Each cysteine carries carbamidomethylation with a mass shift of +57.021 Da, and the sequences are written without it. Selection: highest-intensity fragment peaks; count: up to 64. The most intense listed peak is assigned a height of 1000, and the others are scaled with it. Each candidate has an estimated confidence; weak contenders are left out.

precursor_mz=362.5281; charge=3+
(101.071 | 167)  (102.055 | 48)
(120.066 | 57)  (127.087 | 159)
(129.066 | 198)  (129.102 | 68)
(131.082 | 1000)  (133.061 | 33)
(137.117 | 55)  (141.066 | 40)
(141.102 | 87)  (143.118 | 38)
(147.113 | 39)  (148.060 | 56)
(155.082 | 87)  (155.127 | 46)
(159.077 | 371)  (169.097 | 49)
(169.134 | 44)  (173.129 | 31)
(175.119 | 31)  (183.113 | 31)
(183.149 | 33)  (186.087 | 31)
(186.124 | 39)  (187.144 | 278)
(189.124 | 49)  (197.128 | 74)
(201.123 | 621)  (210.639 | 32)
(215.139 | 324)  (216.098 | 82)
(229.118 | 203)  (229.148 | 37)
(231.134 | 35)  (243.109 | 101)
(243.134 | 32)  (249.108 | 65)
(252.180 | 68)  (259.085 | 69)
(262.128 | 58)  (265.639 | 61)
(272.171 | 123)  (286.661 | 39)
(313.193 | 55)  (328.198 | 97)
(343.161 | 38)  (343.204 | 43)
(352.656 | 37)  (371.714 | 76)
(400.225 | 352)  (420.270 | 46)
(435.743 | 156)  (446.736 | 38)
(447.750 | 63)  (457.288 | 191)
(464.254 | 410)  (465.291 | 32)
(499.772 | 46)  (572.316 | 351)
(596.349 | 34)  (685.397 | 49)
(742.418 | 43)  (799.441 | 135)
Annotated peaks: 175.119 y1; 272.171 y2; 457.288 y4; 229.148 y4++; 572.316 y5; 286.661 y5++; 685.397 y6; 343.204 y6++; 742.418 y7; 371.714 y7++; 799.441 y8; 400.225 y8++; 435.743 y9++; 464.254 y10++; 499.772 y11++; 159.077 b2; 216.098 b3; 141.066 b2-H2O; 131.082 a2; 101.071 int AG-CO; 129.066 int AG; 186.087 int GAG; 186.124 int GK; 201.123 int ID-CO; 229.118 int ID; 243.109 int GAGG; 343.161 int GGID
Suggested sequence: SAGAGGIDGKPR
Conf.: 0.99
Elemental formula: C44H76N16O16
Monoisotopic mass: 1084.5625 Da
Mass error: -0.0 ppm
Backbone bonds with an ion: 10 of 11
Protein: Mitochondrial 2-oxoglutarate/malate carrier protein (SLC25A11, Q02978)
Observed mass: 1084.562 Da
Stretches of unproven order: G9-K10

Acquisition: The sample derives from Homo sapiens. Sample conditions: material: cells; strain: 143B.TK- and its rho0 derivative (mixed); method: SILAC labelling, Q Exactive; silac mix: rho0 cells versus parental 143B.TK- cells. The data were collected using HCD fragmentation.